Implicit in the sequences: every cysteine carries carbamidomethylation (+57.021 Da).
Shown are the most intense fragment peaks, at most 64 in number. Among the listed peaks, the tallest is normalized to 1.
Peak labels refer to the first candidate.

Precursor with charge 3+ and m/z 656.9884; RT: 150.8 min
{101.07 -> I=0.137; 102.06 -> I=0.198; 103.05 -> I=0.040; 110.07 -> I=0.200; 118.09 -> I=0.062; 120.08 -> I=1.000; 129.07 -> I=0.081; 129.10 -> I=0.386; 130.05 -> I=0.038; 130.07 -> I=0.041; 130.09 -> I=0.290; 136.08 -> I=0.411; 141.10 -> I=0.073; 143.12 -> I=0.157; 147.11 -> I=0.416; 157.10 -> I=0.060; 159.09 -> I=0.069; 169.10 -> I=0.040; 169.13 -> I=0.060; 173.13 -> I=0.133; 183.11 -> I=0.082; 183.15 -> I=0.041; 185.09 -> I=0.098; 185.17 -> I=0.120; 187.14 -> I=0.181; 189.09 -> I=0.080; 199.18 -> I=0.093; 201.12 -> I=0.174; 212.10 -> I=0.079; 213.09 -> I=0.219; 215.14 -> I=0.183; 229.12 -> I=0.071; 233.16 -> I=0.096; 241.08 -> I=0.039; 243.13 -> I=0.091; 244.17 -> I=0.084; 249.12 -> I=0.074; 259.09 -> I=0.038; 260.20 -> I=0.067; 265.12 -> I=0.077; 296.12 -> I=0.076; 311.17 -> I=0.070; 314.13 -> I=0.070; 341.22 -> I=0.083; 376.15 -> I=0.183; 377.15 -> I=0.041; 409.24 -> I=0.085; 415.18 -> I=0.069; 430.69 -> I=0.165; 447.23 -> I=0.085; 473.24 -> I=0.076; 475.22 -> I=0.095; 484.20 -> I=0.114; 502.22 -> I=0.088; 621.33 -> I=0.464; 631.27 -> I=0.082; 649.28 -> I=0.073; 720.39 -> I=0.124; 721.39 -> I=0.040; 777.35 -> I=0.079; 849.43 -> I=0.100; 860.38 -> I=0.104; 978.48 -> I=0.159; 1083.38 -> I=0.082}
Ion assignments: 120.08 imm F, 621.33 y5, 147.11 y1, 136.08 imm Y, 129.10 y1-H2O, 130.09 y1-NH3, 213.09 internal PD, 102.06 imm E, 215.14 internal TL, 376.15 internal PDY, 187.14 internal TL-CO, 201.12 internal EV-CO, 978.48 y8, 101.07 imm Q, 720.39 y6, 484.20 b5-H2O, 860.38 b8-H2O, 849.43 y7, 185.09 b2, 475.22 internal VPDY, 243.13 internal LE, 502.22 b5, 409.24 y3, 631.27 b6-H2O, 189.09 internal TS, 777.35 b7, 296.12 b3-H2O, 649.28 b6, 229.12 internal EV, 311.17 y5^2, 314.13 b3, 415.18 b4, 157.10 a2, 241.08 internal EE-H2O, 259.09 internal EE
Sequence: PSETSFQTLEEVPDYVK
Reliability: confident
PTMs: none
Elemental formula: C88H133N19O32
Mass error: +3.5 ppm
Intensity explained: 72%
Bonds covered: 12 of 16
Species: Homo sapiens

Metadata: Sample species: Homo sapiens. Conditions of this sample: method: Q Exactive, LC-MS/MS. Peptides were generated by digestion with trypsin. Fragmentation | HCD.